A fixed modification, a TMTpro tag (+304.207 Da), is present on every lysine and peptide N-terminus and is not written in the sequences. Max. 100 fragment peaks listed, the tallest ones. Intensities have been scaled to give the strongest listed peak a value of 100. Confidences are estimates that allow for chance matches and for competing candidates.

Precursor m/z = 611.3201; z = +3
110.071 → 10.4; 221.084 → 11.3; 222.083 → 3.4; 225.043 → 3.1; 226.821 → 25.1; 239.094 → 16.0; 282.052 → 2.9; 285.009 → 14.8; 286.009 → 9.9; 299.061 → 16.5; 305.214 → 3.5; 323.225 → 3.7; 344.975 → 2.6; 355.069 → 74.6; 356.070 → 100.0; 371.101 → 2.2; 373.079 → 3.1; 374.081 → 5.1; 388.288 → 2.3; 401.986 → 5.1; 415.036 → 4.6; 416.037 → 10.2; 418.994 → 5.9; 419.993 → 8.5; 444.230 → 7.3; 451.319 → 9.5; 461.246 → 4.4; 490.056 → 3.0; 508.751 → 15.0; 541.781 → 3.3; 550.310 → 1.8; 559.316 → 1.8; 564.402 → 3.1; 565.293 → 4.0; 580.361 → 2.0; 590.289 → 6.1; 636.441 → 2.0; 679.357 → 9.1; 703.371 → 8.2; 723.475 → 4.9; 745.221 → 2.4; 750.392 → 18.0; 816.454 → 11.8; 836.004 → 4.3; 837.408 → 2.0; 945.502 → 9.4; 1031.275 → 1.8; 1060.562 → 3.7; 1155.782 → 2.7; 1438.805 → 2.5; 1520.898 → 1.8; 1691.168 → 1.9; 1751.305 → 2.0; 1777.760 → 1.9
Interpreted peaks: {"110.071": "imm H", "305.214": "tag ion", "444.230": "b6^2", "461.246": "y4", "508.751": "b7^2", "541.781": "y9^2", "550.310": "b3", "565.293": "b8^2", "590.289": "y5", "679.357": "b4", "703.371": "y6", "750.392": "b5", "816.454": "y7", "945.502": "y8"}
Putative peptide: SSAEAHELIESAQR (secure, 99%)
Modifications: only the fixed ones; Elemental formula: C70[13C]7H127N21[15N]2O28; Calculated mass: 1830.9396 Da; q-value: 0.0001; From protein: Pyruvate carboxylase (Bd3578, Q6MHG7); Precursor neutral mass: 1830.938 Da; Order not shown by the fragments: S1-A3, S11-R14

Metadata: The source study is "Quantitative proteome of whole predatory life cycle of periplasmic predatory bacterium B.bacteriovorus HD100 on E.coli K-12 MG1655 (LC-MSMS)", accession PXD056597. Organism: Bdellovibrio bacteriovorus HD100. Sample details: strain: HD100 and K-12 MG1655; material: cell pellet; genotype: wild type; medium: Ca/HEPES buffer. Proteolysis: trypsin. The instrument used was Orbitrap Fusion Lumos.